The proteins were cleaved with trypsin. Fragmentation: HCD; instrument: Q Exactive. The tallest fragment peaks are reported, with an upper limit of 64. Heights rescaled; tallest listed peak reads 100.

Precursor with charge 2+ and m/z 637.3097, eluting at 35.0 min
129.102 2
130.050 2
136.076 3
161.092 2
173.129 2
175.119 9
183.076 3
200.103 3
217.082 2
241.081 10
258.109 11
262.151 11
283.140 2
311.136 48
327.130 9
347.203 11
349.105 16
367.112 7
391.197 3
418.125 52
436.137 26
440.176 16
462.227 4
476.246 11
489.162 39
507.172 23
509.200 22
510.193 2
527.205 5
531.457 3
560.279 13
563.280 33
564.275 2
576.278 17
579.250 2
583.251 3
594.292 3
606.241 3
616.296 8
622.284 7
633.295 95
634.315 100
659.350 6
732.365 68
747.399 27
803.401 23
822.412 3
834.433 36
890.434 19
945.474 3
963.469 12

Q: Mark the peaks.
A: 175.119 y1, 183.076 b2, 200.103 int(AQ), 217.082 int(ES), 258.109 int(QE), 283.140 a3, 311.136 b3, 347.203 y3, 440.176 b4, 476.246 y4, 509.200 b5-H2O, 527.205 b5, 563.280 y5, 622.284 b6-H2O, 634.315 y6, 747.399 y7, 834.433 y8, 945.474 y9-H2O, 963.469 y9

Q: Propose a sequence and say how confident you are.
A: (-17.03)-QAQESIASEATR - fairly high, 90%

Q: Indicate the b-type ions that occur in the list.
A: b2, b3, b4 and b5.

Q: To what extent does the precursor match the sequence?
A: Theory gives m/z 637.3046; the error is then +8.0 ppm.

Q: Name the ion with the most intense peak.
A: For m/z 634.315, the assignment is y6: the last 6 residues (ASEATR), charge 1+.

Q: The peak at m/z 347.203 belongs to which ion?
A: The ion y3 accounts for m/z 347.203: the last 3 residues (ATR), charge 1+.